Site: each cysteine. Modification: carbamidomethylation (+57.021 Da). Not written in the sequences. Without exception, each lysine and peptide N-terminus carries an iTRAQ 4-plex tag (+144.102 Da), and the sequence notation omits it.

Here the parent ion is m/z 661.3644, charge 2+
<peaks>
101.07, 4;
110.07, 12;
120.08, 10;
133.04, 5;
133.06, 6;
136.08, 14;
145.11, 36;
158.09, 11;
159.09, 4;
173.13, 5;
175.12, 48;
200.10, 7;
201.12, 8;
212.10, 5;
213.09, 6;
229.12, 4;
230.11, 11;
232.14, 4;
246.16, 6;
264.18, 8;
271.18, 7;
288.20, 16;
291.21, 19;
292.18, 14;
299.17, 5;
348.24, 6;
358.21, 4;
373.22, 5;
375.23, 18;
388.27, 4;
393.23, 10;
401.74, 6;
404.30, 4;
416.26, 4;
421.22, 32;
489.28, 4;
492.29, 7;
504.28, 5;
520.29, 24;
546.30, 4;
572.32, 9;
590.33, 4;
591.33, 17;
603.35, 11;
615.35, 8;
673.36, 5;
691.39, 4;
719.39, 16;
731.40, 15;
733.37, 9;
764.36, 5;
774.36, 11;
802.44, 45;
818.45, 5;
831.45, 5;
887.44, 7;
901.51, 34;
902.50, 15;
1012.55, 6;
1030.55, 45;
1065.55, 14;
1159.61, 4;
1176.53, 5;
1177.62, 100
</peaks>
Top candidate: FEVAQVESLR
Probability correct: 99%
Mods: only the fixed ones
Molecular formula: C56[13C]3H96N15[15N]O18
Monoisotopic mass: 1320.7160 Da
Intensity explained: 59%
From protein: Nucleoprotein TPR (Tpr, F6ZDS4)
Protein positions: 1288-1297
Stretches of unproven order: none
Annotation: 175.12 y1; 288.20 y2; 375.23 y3; 504.28 y4; 603.35 y5; 731.40 y6; 802.44 y7; 901.51 y8; 1030.55 y9; 292.18 b1; 421.22 b2; 520.29 b3; 591.33 b4; 719.39 b5; 818.45 b6; 158.09 y1-17; 271.18 y2-17; 358.21 y3-17; 1012.55 y9-18; 264.18 a1; 393.23 a2; 492.29 a3; 691.39 a5; 173.13 int(SL-28); 200.10 int(AQ); 201.12 int(SL); 229.12 int(EV); 299.17 int(VAQ); 101.07 imm Q; 120.08 imm F; 145.11 tag ion

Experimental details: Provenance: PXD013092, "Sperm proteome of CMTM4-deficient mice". The material is from Mus musculus. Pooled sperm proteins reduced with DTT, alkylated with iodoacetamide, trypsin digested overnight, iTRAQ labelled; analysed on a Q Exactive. Recorded for this sample: material: sperm; itraq mix: Cmtm4 knockout and wild type. Digested with trypsin. The spectra were recorded on Q Exactive.